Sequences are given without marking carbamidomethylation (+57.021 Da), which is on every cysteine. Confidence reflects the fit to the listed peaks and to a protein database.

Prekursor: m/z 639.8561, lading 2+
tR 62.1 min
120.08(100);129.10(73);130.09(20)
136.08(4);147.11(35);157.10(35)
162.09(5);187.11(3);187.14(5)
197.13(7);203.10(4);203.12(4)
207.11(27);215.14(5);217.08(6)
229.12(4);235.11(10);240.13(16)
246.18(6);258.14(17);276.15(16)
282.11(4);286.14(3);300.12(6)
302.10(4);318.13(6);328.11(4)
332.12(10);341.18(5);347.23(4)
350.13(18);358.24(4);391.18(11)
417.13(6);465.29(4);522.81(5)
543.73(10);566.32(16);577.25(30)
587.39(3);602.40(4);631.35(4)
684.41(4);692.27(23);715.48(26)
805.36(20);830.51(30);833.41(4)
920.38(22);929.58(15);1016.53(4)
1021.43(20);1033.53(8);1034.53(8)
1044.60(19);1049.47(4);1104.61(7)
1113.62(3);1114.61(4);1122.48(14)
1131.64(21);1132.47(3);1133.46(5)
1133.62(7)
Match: FSDVDIRVTVK [0.99]
Mods: none
Chemical formula: C57H95N15O18
Calculated mass: 1277.6980 Da
Taxon: Trichoplusia ni
Stretches of unproven order: none
Identified fragments: Imm-F 120.08; y1-H2O 129.10; y1 147.11; y7 830.51; a2 207.11; y6 715.48; y10 1131.64; y1-NH3 130.09; y9 1044.60; b3 350.13; y10++ 566.32; y8 929.58; b3-H2O 332.12; b2 235.11; b9 isotope 1034.53; b9 1033.53; y2 246.18; y9++ 522.81; y8++ 465.29; y5 602.40; internal-DI 229.12; y3 347.23; y10-NH3 1114.61; y6++ 358.24; b7 833.41; y10-H2O 1113.62

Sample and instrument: Source species: Trichoplusia ni. Conditions of this sample: strain: High Five cells; material: purified recombinant human UBR4/KCMF1/CALM1 complex with copurified insect proteins; extract: HisTrap affinity and size-exclusion purification. For digestion, trypsin was used. Instrument and fragmentation method: Orbitrap Exploris 480, HCD.